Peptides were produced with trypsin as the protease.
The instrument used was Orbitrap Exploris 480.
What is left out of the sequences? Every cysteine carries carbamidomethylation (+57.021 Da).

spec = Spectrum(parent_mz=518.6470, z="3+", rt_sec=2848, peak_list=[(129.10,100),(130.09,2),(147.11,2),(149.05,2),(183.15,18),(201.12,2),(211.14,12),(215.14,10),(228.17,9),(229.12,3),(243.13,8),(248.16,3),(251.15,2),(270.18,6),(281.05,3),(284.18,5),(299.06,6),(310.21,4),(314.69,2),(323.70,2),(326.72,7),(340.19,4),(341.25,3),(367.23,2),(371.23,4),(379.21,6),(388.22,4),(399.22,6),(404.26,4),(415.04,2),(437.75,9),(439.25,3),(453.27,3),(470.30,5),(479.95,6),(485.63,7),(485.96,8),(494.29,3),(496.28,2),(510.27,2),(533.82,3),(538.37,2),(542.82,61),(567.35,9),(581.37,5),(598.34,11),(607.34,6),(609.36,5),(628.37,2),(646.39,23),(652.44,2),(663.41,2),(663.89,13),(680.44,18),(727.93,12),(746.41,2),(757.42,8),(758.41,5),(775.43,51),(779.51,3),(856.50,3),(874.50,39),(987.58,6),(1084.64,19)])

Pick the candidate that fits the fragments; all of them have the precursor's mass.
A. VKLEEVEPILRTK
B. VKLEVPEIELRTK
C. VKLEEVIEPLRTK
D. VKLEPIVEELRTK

D fits best.

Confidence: secure, 99%
Peak identities: 147.11 (y1) | 248.16 (y2) | 404.26 (y3) | 646.39 (y5) | 323.70 (y5(2+)) | 775.43 (y6) | 388.22 (y6(2+)) | 874.50 (y7) | 437.75 (y7(2+)) | 987.58 (y8) | 494.29 (y8(2+)) | 1084.64 (y9) | 542.82 (y9(2+)) | 607.34 (y10(2+)) | 663.89 (y11(2+)) | 727.93 (y12(2+)) | 485.63 (y12(3+)) | 228.17 (b2) | 341.25 (b3) | 470.30 (b4) | 567.35 (b5) | 284.18 (b5(2+)) | 680.44 (b6) | 779.51 (b7) | 129.10 (y1-18) | 130.09 (y1-17) | 628.37 (y5-18) | 314.69 (y5-18(2+)) | 757.42 (y6-18) | 758.41 (y6-17) | 379.21 (y6-18(2+)) | 533.82 (y9-18(2+)) | 598.34 (y10-18(2+)) | 211.14 (b2-17) | 453.27 (b4-17) | 652.44 (a6) | 201.12 (internal VE-28) | 215.14 (internal LE-28) | 229.12 (internal VE) | 243.13 (internal LE) | 310.21 (internal PIV) | 340.19 (internal LEP) | 371.23 (internal KLE) | 439.25 (internal EPIV) | 485.96 (y12(3+)+i)